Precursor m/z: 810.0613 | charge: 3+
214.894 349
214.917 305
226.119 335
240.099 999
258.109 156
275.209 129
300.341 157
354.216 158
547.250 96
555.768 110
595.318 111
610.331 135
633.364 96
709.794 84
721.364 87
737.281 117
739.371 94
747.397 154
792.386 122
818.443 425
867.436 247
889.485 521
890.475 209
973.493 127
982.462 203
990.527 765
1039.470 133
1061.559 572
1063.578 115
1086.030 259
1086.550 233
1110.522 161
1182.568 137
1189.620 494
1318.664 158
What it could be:
1. [Acetyl]-SQPQKQQNEEGAATAANTQEKK (confidence 0.99)
Mods: acetylation on the N-terminus; Formula: C98H162N32O40; Intensity explained: 75%; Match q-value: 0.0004; Protein: Small exported membrane protein 1 (PF3D7_0702400, Q8IC43); Position in protein: 2-23; Precursor neutral mass: 2427.162 Da; Order taken from the database: S1-Q2, P3-Q4, K5-Q6, N8-E9, G11-A12, T18-E20
Peak assignments: 226.12 is internal QP; 240.10 is b2-H2O; 258.11 is b2; 275.21 is y2; 354.22 is internal PQK; 547.25 is b9-NH3^2+; 555.77 is b9^2+; 595.32 is y12^2+; 610.33 is internal PQKQQ; 633.36 is y5; 721.36 is b6-H2O; 739.37 is b6; 747.40 is y6; 818.44 is y7; 867.44 is b7; 889.49 is y8; 973.49 is y18^2+; 990.53 is y9; 1061.56 is y10; 1086.03 is y20^2+; 1110.52 is b9; 1189.62 is y12; 1318.66 is y13

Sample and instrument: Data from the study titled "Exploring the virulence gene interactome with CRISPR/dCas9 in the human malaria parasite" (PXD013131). Material from Plasmodium falciparum 3D7 was analysed. Recorded for this sample: strain: 3D7. Proteins were subjected to digestion with trypsin. MS/MS on Q Exactive HF-X, fragmentation by HCD.